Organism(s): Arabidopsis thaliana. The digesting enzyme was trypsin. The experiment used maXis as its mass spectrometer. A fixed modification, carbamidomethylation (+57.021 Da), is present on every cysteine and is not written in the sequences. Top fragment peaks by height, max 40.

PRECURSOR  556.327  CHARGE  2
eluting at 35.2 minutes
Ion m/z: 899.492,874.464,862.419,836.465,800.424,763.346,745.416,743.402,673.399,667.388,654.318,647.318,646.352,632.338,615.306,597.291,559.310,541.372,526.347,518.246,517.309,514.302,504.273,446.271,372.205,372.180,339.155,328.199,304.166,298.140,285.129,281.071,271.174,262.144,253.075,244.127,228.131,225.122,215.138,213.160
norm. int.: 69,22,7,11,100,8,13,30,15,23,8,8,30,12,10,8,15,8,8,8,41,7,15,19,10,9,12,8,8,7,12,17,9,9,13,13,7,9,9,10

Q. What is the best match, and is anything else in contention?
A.
1) VLVGPEAGLTR (99%)

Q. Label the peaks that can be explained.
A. 800.424 [y8], 899.492 [y9], 517.309 [y5], 743.402 [y7], 646.352 [y6], 446.271 [y4], 372.205 [y7²⁺], 213.160 [b2], 215.138 [int LT], 298.140 [int PEA]

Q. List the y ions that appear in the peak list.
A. y4, y5, y6, y7, y8 and y9.